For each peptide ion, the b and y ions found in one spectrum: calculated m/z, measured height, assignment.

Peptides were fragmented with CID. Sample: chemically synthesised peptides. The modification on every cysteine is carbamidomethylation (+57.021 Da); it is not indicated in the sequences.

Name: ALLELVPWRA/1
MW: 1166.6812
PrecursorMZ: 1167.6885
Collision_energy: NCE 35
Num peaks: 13
427.255 5 b4
432.235 1 y3
529.288 19 y4
540.339 7 b5
628.357 4 y5
639.408 4 b6
736.460 1 b7
741.441 63 y6
870.483 2 y7
922.540 1 b8
983.567 2 y8
1078.641 25 b9
1096.651 100 y9

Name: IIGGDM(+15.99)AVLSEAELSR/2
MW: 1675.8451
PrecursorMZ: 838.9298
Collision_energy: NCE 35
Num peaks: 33
262.151 4 y2
284.197 1 b3
341.218 1 b4
375.235 9 y3
456.245 4 b5
502.275 2 y9 2+
504.278 13 y4
575.315 21 y5
603.281 4 b6
611.311 2 y11 2+
668.824 1 y12 2+
674.318 11 b7
697.335 1 y13 2+
704.357 19 y6
725.846 39 y14 2+
773.386 40 b8
782.388 15 y15 2+
791.389 69 y7
886.470 25 b9
904.473 100 y8
973.502 5 b10
1003.542 30 y9
1074.579 19 y10
1102.545 5 b11
1173.582 6 b12
1221.614 13 y11
1302.625 8 b13
1336.641 6 y12
1393.663 5 y13
1415.709 7 b14
1450.684 31 y14
1502.741 3 b15
1563.768 1 y15

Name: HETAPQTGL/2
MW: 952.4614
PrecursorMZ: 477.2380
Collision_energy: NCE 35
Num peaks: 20
132.102 1 y1
189.123 22 y2
220.100 1 b4 2+
267.109 1 b2
268.627 1 b5 2+
290.171 60 y3
332.656 4 b6 2+
368.156 2 b3
383.180 29 b7 2+
411.691 55 b8 2+
418.230 1 y4
439.194 61 b4
515.282 69 y5
536.246 2 b5
586.320 2 y6
664.305 100 b6
687.367 1 y7
765.353 54 b7
816.410 1 y8
822.374 31 b8

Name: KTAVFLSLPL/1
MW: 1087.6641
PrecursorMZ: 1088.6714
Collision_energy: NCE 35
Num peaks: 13
342.239 1 y3
400.255 1 b4
429.271 1 y4
542.355 1 y5
547.324 1 b5
660.408 6 b6
689.423 1 y6
747.440 7 b7
788.492 1 y7
859.529 1 y8
860.524 100 b8
957.577 7 b9
960.576 1 y9